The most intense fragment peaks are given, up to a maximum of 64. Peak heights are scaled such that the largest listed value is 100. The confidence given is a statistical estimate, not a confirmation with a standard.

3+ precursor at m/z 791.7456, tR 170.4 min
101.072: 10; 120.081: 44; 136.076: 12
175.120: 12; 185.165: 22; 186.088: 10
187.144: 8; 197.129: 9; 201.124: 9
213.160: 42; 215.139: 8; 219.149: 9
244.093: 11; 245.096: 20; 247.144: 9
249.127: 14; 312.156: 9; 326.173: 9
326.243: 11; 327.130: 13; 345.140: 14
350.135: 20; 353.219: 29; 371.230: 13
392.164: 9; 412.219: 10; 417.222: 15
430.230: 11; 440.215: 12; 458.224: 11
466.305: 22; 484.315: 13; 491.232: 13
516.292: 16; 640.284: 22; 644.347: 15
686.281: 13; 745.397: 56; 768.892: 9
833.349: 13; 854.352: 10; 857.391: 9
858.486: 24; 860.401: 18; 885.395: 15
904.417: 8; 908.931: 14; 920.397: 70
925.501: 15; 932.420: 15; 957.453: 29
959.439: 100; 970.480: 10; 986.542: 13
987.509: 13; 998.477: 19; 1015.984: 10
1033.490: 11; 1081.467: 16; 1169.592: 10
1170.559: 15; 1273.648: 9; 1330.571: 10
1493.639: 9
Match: NAGDFLQAGILTDAQITQVNQR
Estimated confidence: 90%
Molecular formula: C101H165N31O35 | Calculated mass: 2372.2084 Da | Mass error: +2.8 ppm | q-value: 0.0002 | Residues whose order the peaks leave open: N1-A2, G3-L11, T12-A14, N20-Q21
Marked peaks:
m/z 101.072: immonium Q
m/z 120.081: immonium F
m/z 175.120: y1
m/z 186.088: b2
m/z 244.093: int(AGD)
m/z 417.222: y3
m/z 516.292: y4
m/z 644.347: y5
m/z 745.397: y6
m/z 857.391: b9-NH3
m/z 858.486: y7
m/z 970.480: b10-NH3
m/z 986.542: y8
m/z 1273.648: y11

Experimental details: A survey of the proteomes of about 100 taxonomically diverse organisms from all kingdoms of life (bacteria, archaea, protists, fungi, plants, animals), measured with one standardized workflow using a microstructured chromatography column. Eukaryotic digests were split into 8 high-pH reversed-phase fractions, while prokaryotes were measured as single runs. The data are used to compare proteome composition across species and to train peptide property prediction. Conditions of this sample: organism: Gallus gallus; fraction: high-pH fraction 7. enzyme=trypsin. Spectra from Q Exactive, fragmentation method HCD.